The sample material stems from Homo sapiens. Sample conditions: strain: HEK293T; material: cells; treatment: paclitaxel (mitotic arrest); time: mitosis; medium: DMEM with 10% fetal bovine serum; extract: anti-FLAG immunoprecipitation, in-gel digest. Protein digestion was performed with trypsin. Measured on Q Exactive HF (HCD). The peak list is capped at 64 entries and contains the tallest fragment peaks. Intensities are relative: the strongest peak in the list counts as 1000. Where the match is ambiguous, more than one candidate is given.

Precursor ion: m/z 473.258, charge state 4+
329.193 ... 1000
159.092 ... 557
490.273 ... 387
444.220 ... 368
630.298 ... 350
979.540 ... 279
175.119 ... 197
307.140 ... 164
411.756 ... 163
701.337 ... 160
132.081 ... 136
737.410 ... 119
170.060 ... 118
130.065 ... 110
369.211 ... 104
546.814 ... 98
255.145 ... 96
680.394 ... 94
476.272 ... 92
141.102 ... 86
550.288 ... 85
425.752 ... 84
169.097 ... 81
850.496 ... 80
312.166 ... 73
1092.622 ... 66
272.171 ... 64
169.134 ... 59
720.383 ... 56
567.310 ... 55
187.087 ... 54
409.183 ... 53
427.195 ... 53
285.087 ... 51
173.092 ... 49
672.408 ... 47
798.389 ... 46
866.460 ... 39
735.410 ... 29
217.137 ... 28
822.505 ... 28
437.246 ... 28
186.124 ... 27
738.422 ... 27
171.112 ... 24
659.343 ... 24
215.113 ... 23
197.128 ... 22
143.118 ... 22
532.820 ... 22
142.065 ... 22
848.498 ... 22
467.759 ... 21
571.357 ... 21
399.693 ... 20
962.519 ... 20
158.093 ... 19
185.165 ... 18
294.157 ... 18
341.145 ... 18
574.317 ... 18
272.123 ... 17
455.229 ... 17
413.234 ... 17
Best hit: [+57.0215]-LMKHLGLEIPAWDGPR
Certainty: 70%
Other contenders: LMKH[+57.0215]LGLEIPAWDGPR, probability 10%; LMK[+57.0215]HLGLEIPAWDGPR, probability 5%
Localization is not certain.
Protein match: NAD-dependent protein deacylase sirtuin-6 (SIRT6, Q8N6T7)
Protein's organism: Homo sapiens
Neutral mass: 1889.003 Da
Peak annotations (top candidate):
mz,ion
175.12,y1
272.17,y2
329.19,y3
444.22,y4
630.30,y5
701.34,y6
798.39,y7
399.69,y7^2
171.11,b1
567.31,b4
680.39,b5
737.41,b6
369.21,b6^2
850.50,b7
425.75,b7^2
979.54,b8
490.27,b8^2
1092.62,b9
546.81,b9^2
158.09,y1-NH3
255.15,y2-NH3
312.17,y3-NH3
427.20,y4-NH3
307.14,y5-NH3^2
720.38,b6-NH3
962.52,b8-NH3
143.12,a1
822.51,a7
141.10,int(PA-CO)
169.10,int(PA)
159.09,W immonium